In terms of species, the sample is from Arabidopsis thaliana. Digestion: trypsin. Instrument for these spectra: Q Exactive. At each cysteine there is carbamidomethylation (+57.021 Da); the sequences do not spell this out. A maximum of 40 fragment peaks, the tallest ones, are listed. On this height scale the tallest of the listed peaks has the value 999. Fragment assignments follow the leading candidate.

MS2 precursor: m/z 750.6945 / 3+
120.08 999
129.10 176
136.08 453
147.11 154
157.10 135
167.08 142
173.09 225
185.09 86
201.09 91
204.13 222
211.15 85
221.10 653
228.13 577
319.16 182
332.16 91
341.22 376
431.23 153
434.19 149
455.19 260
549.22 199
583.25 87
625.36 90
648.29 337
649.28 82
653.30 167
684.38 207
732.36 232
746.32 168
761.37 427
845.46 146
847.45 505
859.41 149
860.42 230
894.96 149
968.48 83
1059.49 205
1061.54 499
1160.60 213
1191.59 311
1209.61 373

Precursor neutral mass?
(m/z − 1.00728) × 3 = 2249.062 Da.

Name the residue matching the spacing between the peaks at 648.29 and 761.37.
The separation is 113.08, consistent with leucine or isoleucine (L/I) at residue mass 113.08.

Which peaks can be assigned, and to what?
120.08 [imm(F)] | 129.10 [y1-H2O] | 136.08 [imm(Y)] | 147.11 [y1] | 157.10 [internal PS-CO] | 167.08 [internal PS-H2O] | 173.09 [a2] | 185.09 [internal PS] | 201.09 [b2] | 204.13 [y2] | 211.15 [internal LP] | 319.16 [y3] | 332.16 [internal PSF] | 431.23 [internal PSFV] | 434.19 [y4] | 455.19 [internal PGAND] | 549.22 [y5] | 583.25 [internal PGANDQ] | 648.29 [y6] | 761.37 [y7] | 1059.49 [b10] | 1191.59 [y11]

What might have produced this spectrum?
AEPGANDQYLPSFVIVDDN(+0.98)GK 99%

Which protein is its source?
Probable 2,3-bisphosphoglycerate-independent phosphoglycerate mutase 2 (PGM2, Q9M9K1), residues 250 to 270.

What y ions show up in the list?
y1, y2, y3, y4, y5, y6, y7 and y11.